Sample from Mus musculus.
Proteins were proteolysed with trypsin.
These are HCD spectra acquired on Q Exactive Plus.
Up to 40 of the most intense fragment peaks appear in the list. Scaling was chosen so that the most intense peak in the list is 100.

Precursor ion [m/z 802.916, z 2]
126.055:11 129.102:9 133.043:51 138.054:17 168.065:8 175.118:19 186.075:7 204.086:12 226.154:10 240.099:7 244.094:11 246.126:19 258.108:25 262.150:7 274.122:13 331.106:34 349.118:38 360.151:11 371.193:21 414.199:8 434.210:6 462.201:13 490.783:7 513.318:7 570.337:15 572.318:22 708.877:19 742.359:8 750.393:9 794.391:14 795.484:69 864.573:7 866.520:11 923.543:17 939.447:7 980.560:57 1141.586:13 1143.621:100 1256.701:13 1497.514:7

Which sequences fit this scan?
STC(cam)IYGGAPKGPQIR - 0.99

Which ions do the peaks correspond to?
{"133.043": "immonium C(cam)", "175.118": "y1", "226.154": "int(PK)", "246.126": "int(C(cam)I-CO)", "274.122": "int(C(cam)I)", "331.106": "b3-H2O", "349.118": "b3", "434.210": "a4", "462.201": "b4", "490.783": "y10++", "513.318": "y4", "570.337": "y5", "572.318": "y11++", "708.877": "y13++", "750.393": "y14-H2O++", "794.391": "parent-NH3++", "795.484": "y7", "866.520": "y8", "923.543": "y9", "980.560": "y10", "1143.621": "y11", "1256.701": "y12"}

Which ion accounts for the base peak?
m/z 1143.621 is due to y11, that is, the last 11 residues (YGGAPKGPQIR), charge 1+.